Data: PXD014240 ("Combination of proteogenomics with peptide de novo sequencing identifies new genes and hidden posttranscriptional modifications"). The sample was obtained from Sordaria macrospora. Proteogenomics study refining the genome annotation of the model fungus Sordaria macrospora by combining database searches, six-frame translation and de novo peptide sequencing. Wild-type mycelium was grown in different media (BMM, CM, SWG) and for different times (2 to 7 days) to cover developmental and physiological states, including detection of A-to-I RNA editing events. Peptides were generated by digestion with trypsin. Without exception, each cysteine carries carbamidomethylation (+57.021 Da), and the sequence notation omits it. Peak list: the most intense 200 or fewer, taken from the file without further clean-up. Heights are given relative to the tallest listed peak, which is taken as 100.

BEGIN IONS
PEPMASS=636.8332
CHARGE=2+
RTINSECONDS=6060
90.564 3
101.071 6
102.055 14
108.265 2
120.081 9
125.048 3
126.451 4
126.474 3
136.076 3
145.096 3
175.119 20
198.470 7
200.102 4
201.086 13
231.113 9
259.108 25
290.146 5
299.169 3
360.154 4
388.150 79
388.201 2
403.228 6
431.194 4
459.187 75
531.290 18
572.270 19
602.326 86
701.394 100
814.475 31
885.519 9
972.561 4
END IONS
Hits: {"(-17.03)-QFEALVAQLDR": "99%"}
Calculated monoisotopic mass: 1271.6510 Da
Error: +0.7 ppm
Matched intensity: 94%
Bonds covered: 9 of 10
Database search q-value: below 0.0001
Organism: Sordaria macrospora
Observed mass: 1271.652 Da
Order not shown by the fragments: Q1-F2
Fragment ions: 175.12 -> y1, 290.15 -> y2, 403.23 -> y3, 531.29 -> y4, 602.33 -> y5, 701.39 -> y6, 814.48 -> y7, 885.52 -> y8, 259.11 -> b2, 388.15 -> b3, 459.19 -> b4, 572.27 -> b5, 231.11 -> a2, 360.15 -> a3, 431.19 -> a4, 200.10 -> AQ internal, 201.09 -> EA internal, 299.17 -> VAQ internal, 101.07 -> immonium Q, 102.06 -> immonium E, 120.08 -> immonium F